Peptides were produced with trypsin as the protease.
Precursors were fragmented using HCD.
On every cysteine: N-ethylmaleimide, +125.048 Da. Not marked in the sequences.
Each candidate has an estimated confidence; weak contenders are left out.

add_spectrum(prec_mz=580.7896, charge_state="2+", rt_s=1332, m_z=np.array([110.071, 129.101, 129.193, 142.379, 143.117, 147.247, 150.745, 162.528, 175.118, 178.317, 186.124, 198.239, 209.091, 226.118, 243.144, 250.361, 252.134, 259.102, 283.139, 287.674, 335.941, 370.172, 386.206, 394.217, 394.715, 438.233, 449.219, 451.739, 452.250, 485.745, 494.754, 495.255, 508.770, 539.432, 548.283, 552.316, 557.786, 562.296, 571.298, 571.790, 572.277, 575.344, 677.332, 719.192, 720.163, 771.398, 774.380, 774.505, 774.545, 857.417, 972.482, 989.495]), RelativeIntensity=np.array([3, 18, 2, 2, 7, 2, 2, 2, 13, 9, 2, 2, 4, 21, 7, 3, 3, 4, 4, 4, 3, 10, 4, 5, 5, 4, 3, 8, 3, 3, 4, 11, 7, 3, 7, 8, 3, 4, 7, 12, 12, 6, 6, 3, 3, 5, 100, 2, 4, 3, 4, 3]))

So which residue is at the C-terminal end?
Arginine, i.e. R.

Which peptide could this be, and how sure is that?
SGNKPELMER
Estimated probability: 99%
Runners-up: none in contention

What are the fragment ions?
175.118 y1, 243.144 int NK, 259.102 b3, 370.172 b4-NH3, 451.739 y7++, 508.770 y8++, 548.283 y4, 571.790 parent-H2O++, 572.277 parent-NH3++, 677.332 y5, 774.380 y6, 857.417 b8